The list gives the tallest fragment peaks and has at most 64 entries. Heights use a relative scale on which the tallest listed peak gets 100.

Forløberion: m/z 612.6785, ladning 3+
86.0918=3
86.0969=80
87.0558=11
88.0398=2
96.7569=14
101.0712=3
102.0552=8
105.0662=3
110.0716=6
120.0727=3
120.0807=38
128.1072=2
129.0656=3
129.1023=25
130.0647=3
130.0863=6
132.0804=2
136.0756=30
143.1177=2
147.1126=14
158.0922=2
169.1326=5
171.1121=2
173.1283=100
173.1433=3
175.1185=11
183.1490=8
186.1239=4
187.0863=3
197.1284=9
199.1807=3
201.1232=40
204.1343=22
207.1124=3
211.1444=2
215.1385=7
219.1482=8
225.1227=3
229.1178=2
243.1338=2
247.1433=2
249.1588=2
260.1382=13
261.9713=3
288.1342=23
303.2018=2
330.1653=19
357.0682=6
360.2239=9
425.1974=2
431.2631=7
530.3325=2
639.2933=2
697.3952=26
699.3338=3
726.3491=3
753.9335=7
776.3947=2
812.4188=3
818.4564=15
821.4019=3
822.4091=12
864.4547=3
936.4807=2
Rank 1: SLEIPRPIEGVDVAGVGK (99%)
Modified residues: none
Molecular formula: C81H138N22O26
Theoretical neutral mass: 1835.0153 Da
Intensity explained: 63%
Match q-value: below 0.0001
Measured neutral mass: 1835.014 Da
What each peak is: 173.1283 [a2] | 86.0969 [imm(L/I)] | 201.1232 [b2] | 697.3952 [y14²⁺] | 129.1023 [y1-H2O] | 204.1343 [y2] | 330.1653 [b3] | 818.4564 [y16²⁺] | 147.1126 [y1] | 360.2239 [y4] | 102.0552 [imm(E)] | 183.1490 [internal-IP-CO] | 753.9335 [y15²⁺] | 215.1385 [internal-LE-CO] | 431.2631 [y5] | 130.0863 [y1-NH3] | 186.1239 [y2-H2O] | 101.0712 [internal-AG-CO] | 129.0656 [internal-AG] | 225.1227 [internal-LE-H2O] | 211.1444 [internal-IP] | 303.2018 [y3] | 88.0398 [imm(D)] | 243.1338 [internal-LE] | 530.3325 [y6] | 171.1121 [internal-VA] | 143.1177 [internal-VA-CO]

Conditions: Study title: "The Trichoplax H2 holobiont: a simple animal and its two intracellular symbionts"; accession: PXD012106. This sample is of Trichoplax sp. H2 origin. Proteins were subjected to digestion with trypsin. Instrument: Q Exactive, HCD.